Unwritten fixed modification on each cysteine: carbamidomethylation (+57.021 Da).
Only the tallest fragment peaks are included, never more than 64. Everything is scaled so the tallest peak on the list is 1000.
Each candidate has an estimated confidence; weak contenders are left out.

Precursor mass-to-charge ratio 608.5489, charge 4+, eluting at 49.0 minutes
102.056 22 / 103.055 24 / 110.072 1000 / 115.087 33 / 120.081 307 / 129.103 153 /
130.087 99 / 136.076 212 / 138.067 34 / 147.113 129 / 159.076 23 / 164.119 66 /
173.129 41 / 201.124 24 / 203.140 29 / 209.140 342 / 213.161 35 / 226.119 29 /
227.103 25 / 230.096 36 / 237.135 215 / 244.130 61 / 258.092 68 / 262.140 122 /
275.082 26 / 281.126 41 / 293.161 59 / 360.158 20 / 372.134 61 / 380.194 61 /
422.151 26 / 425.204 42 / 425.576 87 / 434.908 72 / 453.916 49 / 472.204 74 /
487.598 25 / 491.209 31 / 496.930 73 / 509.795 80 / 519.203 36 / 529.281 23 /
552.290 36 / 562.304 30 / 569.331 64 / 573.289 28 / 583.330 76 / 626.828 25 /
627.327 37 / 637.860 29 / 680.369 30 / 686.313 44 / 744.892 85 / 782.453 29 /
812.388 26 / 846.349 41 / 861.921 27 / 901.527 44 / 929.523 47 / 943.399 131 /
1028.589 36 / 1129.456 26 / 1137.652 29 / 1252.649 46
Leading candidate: HVSLLRPSQFHGEPCNFYDK (prob. 99%)
Modified residues: only the fixed ones; Formula: C109H159N31O31S; Mass error: +5.2 ppm; Cleavages seen: 11 of 19; Protein match: Complement component C8 beta chain (C8B, A0A3Q2LBD1); Location: 86-105; Organism: Equus caballus; Precursor neutral mass: 2430.166 Da; Order taken from the database: H1-V2, S3-Q9, N16-F17
Peak labels:
102.056 22 <Imm-E> / 103.055 24 <unassigned> / 110.072 1000 <Imm-H> / 115.087 33 <unassigned> / 120.081 307 <Imm-F> / 129.103 153 <y1-H2O> /
130.087 99 <y1-NH3> / 136.076 212 <Imm-Y> / 138.067 34 <unassigned> / 147.113 129 <y1> / 159.076 23 <unassigned> / 164.119 66 <unassigned> /
173.129 41 <internal SL-CO> / 201.124 24 <internal SL> / 203.140 29 <unassigned> / 209.140 342 <a2> / 213.161 35 <unassigned> / 226.119 29 <unassigned> /
227.103 25 <internal EP> / 230.096 36 <internal PC-CO> / 237.135 215 <b2> / 244.130 61 <y2-H2O> / 258.092 68 <internal PC> / 262.140 122 <y2> /
275.082 26 <internal CN> / 281.126 41 <unassigned> / 293.161 59 <unassigned> / 360.158 20 <unassigned> / 372.134 61 <internal PCN> / 380.194 61 <unassigned> /
422.151 26 <internal CNF> / 425.204 42 <y3> / 425.576 87 <unassigned> / 434.908 72 <b11³⁺> / 453.916 49 <b12³⁺> / 472.204 74 <y7²⁺> /
487.598 25 <unassigned> / 491.209 31 <unassigned> / 496.930 73 <b13³⁺> / 509.795 80 <b9²⁺> / 519.203 36 <internal PCNF> / 529.281 23 <b14³⁺> /
552.290 36 <unassigned> / 562.304 30 <unassigned> / 569.331 64 <unassigned> / 573.289 28 <unassigned> / 583.330 76 <b10²⁺> / 626.828 25 <unassigned> /
627.327 37 <unassigned> / 637.860 29 <unassigned> / 680.369 30 <b12²⁺> / 686.313 44 <y5> / 744.892 85 <b13²⁺> / 782.453 29 <unassigned> /
812.388 26 <unassigned> / 846.349 41 <y6> / 861.921 27 <unassigned> / 901.527 44 <unassigned> / 929.523 47 <unassigned> / 943.399 131 <y7> /
1028.589 36 <unassigned> / 1129.456 26 <y9> / 1137.652 29 <unassigned> / 1252.649 46 <unassigned>

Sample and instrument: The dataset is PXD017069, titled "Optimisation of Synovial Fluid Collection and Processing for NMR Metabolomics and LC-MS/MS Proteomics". Sample species: Equus caballus. Experimental condition: material: synovial fluid; digestion: Lys-C then trypsin. The enzyme used for digestion was trypsin. The mass spectrometer used for acquisition was Q Exactive.